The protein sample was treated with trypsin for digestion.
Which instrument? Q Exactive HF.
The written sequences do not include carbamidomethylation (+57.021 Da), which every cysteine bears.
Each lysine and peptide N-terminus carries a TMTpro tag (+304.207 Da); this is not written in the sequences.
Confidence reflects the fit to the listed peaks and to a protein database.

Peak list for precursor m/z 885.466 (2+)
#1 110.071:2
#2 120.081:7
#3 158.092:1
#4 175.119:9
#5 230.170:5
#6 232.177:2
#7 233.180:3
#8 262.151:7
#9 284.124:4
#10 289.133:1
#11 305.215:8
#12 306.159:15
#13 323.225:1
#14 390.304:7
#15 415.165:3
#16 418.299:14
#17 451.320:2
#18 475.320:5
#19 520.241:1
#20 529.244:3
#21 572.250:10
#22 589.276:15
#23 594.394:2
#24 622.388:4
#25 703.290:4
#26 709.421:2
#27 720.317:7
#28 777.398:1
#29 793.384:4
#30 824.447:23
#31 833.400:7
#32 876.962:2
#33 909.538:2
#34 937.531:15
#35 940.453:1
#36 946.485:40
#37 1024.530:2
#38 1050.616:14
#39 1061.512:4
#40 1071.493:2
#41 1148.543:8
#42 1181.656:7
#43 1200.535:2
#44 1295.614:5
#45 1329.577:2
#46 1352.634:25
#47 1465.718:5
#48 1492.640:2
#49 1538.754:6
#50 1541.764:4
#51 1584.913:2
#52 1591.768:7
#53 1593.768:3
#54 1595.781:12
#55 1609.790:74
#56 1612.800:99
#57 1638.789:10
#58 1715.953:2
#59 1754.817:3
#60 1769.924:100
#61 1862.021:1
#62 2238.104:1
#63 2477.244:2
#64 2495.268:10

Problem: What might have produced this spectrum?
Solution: LGFSDIIMPGEMR, very strong

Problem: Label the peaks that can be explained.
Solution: {"imm F": 120.081, "y1-NH3": 158.092, "y1": 175.119, "int(PGE)": 284.124, "y2-NH3": 289.133, "intact tag": 305.215, "y2": 306.159, "a1": 390.304, "int(MPGE)": 415.165, "b1": 418.299, "b2": 475.320, "y5-NH3": 572.250, "y5": 589.276, "a3": 594.394, "b3": 622.388, "y6-NH3": 703.290, "b4": 709.421, "y6": 720.317, "b5": 824.447, "y7": 833.400, "a6": 909.538, "b6": 937.531, "y8": 946.485, "b7": 1050.616, "y9": 1061.512, "y10": 1148.543, "b8": 1181.656, "y11": 1295.614, "y12": 1352.634, "precursor": 1769.924}

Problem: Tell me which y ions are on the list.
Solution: y1, y2, y5, y6, y7, y8, y9, y10, y11 and y12.

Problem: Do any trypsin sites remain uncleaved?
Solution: Zero.

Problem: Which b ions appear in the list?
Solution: b1, b2, b3, b4, b5, b6, b7 and b8.

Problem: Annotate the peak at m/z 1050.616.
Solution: Identity of m/z 1050.616: b7 - the first 7 residues (LGFSDII), charge 1+.